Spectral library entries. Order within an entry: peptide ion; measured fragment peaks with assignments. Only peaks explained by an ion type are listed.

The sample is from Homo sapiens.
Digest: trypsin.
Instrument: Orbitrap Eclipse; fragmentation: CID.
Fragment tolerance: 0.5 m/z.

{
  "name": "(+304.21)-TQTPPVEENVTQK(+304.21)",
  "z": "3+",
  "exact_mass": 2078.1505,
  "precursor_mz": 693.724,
  "mass": [451.41,529.30,534.41,562.41,579.53,593.83,618.43,635.49,636.55,642.11,650.95,662.61,680.57,700.55,722.93,742.27,751.03,779.57,806.19,928.71,1057.85,1186.88,1300.84],
  "rel": [68,9,10,7,46,9,6,63,6,10,15,9,100,29,9,35,31,8,8,27,12,9,6],
  "annotation": ["y1","b7 2+","b2","y2-NH3","y2","b8 2+","b3-NH3","b3","b3 13C","b9-H2O 2+","b9 2+","y3-H2O","y3","b10 2+","y10 2+","b11-H2O 2+","b11 2+","y4","b12-H2O 2+","b6","b7","b8","b9"]
}
ID confidence: confident, 99%

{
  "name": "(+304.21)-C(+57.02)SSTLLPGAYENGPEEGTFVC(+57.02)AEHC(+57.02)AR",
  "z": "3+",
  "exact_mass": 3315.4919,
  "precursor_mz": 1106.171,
  "mass": [543.31,740.50,743.42,835.60,853.60,854.56,860.74,903.52,904.50,966.69,967.72,1002.66,1003.53,1063.90,1149.78,1167.42,1176.44,1191.88,1307.77,1308.73,1354.96,1436.90,1437.96,1483.99,1484.96,1598.10,1654.96,1663.03,1664.06],
  "rel": [9,10,10,7,35,8,10,29,13,100,34,15,8,11,11,10,40,7,24,12,8,9,6,14,7,6,14,8,7],
  "annotation": ["y4","b4","y6","b5-H2O","b5","b5 13C","y15 2+","y7","y7 13C","b6","b6 13C","y8","y8 13C","b7 or y18 2+","y9","y21-H2O 2+","y21 2+","b9","y11","y11 13C","b10","y12","y12 13C","b11","b11 13C","b12","b13","y14","y14 13C"]
}
ID confidence: confident, 99%

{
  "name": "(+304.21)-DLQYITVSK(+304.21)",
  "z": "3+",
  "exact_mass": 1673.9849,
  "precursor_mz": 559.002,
  "mass": [369.99,413.00,451.45,452.44,469.59,511.17,520.25,538.46,539.48,569.36,637.57,638.54,661.52,738.60,824.60,937.74,1020.76],
  "rel": [3,15,42,11,21,87,41,100,36,8,10,5,17,8,10,3,5],
  "annotation": ["y4 2+","b4 2+","y1","y1 13C","b5 2+","b6-H2O 2+","b6 2+","y2","y2 13C","b7 2+","y3","y3 13C","b3","y4","b4","b5","b6-H2O"]
}
ID confidence: confident, 99%